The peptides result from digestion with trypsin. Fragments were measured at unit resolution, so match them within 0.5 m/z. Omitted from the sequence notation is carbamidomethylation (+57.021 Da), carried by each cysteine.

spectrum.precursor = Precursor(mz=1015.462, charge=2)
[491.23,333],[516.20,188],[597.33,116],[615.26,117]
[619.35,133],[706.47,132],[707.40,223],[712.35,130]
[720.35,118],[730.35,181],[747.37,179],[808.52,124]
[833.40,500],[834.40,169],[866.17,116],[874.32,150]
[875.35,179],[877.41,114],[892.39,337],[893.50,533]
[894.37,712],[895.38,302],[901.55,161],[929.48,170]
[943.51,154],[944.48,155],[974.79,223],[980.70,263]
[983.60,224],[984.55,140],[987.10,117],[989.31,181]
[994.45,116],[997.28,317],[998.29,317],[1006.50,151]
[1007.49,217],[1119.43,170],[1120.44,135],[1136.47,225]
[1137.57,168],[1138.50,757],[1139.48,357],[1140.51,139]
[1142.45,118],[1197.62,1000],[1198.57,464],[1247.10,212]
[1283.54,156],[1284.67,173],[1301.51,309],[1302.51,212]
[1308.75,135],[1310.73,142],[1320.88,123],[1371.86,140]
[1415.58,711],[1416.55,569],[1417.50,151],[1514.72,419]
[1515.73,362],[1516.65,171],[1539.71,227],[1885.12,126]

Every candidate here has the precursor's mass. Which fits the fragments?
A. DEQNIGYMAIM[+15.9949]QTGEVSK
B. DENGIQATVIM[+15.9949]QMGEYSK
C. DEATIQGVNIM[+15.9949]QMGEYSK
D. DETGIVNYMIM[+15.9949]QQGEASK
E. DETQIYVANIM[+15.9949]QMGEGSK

D fits best.

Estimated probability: 0.99
What each peak is: y5 491.23; y6 +Q 619.35; y7 +Q 747.37; y8 +M[+15.9949] 894.37; y9 +I 1007.49; y10 +M 1138.50; y11 +Y 1301.51; y12 +N 1415.58; y13 +V 1514.72; y16 2+ +TGI 893.50; b5 516.20; b6 +V 615.26; b8 +NY 892.39; b10 +MI 1136.47; b11 +M[+15.9949] 1283.54; b13 +QQ 1539.71; y7-NH3 730.35; y8-NH3 877.41; b6-H2O 597.33; b7-NH3 712.35; b8-H2O 874.32; b8-NH3 875.35; b10-NH3 1119.43; precursor-H2O 2+ 1006.50; y8 13C 895.38; b10-NH3 13C 1120.44; b10 13C 1137.57; y10 13C 1139.48; y11 13C 1302.51; y12 13C 1416.55; y13 13C 1515.73